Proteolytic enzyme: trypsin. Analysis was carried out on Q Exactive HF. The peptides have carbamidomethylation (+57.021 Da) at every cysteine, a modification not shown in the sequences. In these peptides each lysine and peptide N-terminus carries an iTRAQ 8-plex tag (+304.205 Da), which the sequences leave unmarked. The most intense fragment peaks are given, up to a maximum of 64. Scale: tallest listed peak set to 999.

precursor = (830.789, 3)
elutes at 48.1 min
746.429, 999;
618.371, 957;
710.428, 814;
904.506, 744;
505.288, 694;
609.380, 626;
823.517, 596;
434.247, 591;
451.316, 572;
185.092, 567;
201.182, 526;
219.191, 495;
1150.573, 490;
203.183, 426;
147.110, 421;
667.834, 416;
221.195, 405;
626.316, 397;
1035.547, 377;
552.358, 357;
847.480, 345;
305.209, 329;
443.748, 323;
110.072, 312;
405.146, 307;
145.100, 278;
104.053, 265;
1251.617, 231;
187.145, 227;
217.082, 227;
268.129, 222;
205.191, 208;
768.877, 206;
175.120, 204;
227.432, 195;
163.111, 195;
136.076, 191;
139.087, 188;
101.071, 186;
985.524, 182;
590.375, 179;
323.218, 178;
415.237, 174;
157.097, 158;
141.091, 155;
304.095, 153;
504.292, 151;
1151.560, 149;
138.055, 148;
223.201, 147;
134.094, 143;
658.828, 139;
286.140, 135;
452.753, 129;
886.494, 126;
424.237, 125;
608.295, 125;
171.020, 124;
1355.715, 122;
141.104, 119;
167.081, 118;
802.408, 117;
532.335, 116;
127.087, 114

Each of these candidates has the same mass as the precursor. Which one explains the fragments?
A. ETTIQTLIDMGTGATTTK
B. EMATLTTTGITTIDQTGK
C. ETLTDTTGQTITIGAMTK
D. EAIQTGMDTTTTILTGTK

Selected: D, EAIQTGMDTTTTILTGTK. Matched ions (b and y): 3 for A, 3 for B, 4 for C and 14 for D.

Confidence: 0.99
Peak annotations: Q immonium = 101.071 | M immonium = 104.053 | int DT = 217.082 | int GMD = 304.095 | tag ion = 305.209 | b1 = 434.247 | y1 = 451.316 | b2 = 505.288 | y2 = 552.358 | a3 = 590.375 | y3 = 609.380 | b3 = 618.371 | y4 = 710.428 | b4 = 746.429 | y5 = 823.517 | b5 = 847.480 | b6-H2O = 886.494 | b6 = 904.506 | b7 = 1035.547 | b8 = 1150.573 | b9 = 1251.617